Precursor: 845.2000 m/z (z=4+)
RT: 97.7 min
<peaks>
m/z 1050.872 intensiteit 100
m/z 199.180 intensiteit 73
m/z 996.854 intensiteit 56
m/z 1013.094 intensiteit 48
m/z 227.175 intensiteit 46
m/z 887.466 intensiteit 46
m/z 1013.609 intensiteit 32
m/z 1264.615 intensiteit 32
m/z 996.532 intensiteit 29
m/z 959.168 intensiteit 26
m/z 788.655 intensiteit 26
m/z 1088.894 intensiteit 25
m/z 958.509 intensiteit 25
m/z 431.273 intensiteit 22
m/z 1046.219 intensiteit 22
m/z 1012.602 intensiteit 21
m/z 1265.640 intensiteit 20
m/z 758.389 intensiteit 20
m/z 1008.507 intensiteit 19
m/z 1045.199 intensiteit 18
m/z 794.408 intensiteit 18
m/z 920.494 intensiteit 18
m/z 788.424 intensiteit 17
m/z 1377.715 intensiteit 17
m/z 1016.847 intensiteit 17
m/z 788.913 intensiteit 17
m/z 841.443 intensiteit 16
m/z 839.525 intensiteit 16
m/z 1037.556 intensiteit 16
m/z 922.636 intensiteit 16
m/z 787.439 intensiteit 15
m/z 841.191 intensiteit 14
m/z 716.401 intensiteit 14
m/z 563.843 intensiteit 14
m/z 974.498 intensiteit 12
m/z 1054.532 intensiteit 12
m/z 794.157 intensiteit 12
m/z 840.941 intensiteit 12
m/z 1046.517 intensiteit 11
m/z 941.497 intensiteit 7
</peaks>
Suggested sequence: LLYNNVSNFGRLASTLVHLGEYQAAVDGARK isolated at M+1
Assignment confidence: 0.85
Modified residues: none; Molecular formula: C150H238N44O45; Calculated monoisotopic mass: 3375.7688 Da; Source protein: Clathrin heavy chain 1 (CLTC, Q00610); Protein positions: 1216-1246; Organism: Homo sapiens; Neutral mass: 3376.771 Da (M+1 peak)
Fragment ions: a2+ 199.180, b2+ 227.175, y4+ 431.273, y7+ 716.401, y8+ 787.439, y25+++ 887.466, y26+++ 920.494, y27+++ 958.509, y28+++ 996.532, y29+++ 1050.872, y12+ 1264.615, y13+ 1377.715

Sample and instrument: Organism of origin: Homo sapiens. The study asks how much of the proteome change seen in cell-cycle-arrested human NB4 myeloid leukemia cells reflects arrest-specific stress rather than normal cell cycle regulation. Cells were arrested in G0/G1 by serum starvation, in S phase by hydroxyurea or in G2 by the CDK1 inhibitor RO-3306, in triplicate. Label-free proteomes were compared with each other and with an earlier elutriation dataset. Digestion of the proteins employed trypsin. The fragmentation method was HCD.